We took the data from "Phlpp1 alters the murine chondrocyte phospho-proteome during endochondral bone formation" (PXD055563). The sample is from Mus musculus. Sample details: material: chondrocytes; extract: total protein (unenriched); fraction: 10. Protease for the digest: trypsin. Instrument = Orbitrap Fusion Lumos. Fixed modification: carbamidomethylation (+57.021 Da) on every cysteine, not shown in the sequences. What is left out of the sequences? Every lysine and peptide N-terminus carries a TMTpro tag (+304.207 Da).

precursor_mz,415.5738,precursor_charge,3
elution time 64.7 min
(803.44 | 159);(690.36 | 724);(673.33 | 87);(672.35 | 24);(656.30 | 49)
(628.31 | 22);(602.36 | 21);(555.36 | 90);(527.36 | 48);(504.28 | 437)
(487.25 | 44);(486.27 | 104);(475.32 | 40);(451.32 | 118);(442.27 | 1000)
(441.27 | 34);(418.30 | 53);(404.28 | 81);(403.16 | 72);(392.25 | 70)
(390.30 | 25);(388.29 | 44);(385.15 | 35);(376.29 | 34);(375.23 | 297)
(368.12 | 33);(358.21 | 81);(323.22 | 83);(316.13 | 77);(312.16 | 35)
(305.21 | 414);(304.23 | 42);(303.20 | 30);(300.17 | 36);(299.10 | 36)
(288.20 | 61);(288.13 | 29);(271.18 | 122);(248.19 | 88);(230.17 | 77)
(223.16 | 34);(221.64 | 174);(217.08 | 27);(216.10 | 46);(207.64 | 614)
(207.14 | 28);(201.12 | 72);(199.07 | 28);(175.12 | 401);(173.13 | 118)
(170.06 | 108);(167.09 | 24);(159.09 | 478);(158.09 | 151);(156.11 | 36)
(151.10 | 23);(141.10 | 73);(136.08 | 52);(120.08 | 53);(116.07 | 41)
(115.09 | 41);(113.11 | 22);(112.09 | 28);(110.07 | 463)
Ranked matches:
1. HIWESLR (99%)
Mods: only the fixed ones; Precursor mass error: -0.2 ppm; Share of listed intensity explained: 73%; Organism: Mus musculus
Explained peaks:
(803.44 | 159) y(6);(690.36 | 724) y(5);(673.33 | 87) y(5)-NH3;(672.35 | 24) y(5)-H2O;(656.30 | 49) ?
(628.31 | 22) ?;(602.36 | 21) ?;(555.36 | 90) b(2);(527.36 | 48) a(2);(504.28 | 437) y(4)
(487.25 | 44) y(4)-NH3;(486.27 | 104) y(4)-H2O;(475.32 | 40) ?;(451.32 | 118) ?;(442.27 | 1000) b(1)
(441.27 | 34) ?;(418.30 | 53) ?;(404.28 | 81) ?;(403.16 | 72) internal WES;(392.25 | 70) ?
(390.30 | 25) ?;(388.29 | 44) ?;(385.15 | 35) internal WES-H2O;(376.29 | 34) ?;(375.23 | 297) y(3)
(368.12 | 33) ?;(358.21 | 81) y(3)-NH3;(323.22 | 83) ?;(316.13 | 77) internal WE;(312.16 | 35) ?
(305.21 | 414) whole tag;(304.23 | 42) ?;(303.20 | 30) ?;(300.17 | 36) internal IW;(299.10 | 36) ?
(288.20 | 61) y(2);(288.13 | 29) internal WE-CO;(271.18 | 122) y(2)-NH3;(248.19 | 88) ?;(230.17 | 77) ?
(223.16 | 34) ?;(221.64 | 174) b(1)^2;(217.08 | 27) internal ES;(216.10 | 46) ?;(207.64 | 614) ?
(207.14 | 28) ?;(201.12 | 72) internal SL;(199.07 | 28) internal ES-H2O;(175.12 | 401) y(1);(173.13 | 118) internal SL-CO
(170.06 | 108) ?;(167.09 | 24) ?;(159.09 | 478) imm W;(158.09 | 151) y(1)-NH3;(156.11 | 36) ?
(151.10 | 23) ?;(141.10 | 73) ?;(136.08 | 52) ?;(120.08 | 53) ?;(116.07 | 41) ?
(115.09 | 41) ?;(113.11 | 22) ?;(112.09 | 28) imm R-NH3;(110.07 | 463) imm H